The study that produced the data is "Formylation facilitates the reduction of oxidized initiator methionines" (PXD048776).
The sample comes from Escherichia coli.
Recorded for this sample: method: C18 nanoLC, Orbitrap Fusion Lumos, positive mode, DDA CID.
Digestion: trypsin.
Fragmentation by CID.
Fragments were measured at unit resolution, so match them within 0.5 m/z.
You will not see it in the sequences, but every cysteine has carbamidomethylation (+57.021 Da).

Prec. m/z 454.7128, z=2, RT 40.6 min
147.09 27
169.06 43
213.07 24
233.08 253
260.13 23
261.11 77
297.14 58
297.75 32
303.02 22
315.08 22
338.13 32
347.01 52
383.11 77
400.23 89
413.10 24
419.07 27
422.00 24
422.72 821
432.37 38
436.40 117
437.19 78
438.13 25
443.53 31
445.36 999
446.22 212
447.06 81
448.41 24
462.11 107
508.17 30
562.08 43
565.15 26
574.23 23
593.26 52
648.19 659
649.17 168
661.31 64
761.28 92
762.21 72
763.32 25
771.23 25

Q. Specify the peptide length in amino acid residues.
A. A total of 7 residues.

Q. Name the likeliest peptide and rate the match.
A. M[Oxidation]IWDAEK, 98%

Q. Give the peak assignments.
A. 445.36 = prec-H2O^2; 648.19 = y5; 233.08 = a2; 649.17 = y5+i; 462.11 = y4; 761.28 = y6; 447.06 = b3; 261.11 = b2; 762.21 = b6; 347.01 = y3; 562.08 = b4; 147.09 = y1; 419.07 = a3; 763.32 = b6+i

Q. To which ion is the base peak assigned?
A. The identity of the m/z 445.36 peak is prec-H2O^2: the whole peptide after loss of water.

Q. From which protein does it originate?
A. Cysteine synthase A (cysK, P0ABK6), residues 49 to 55.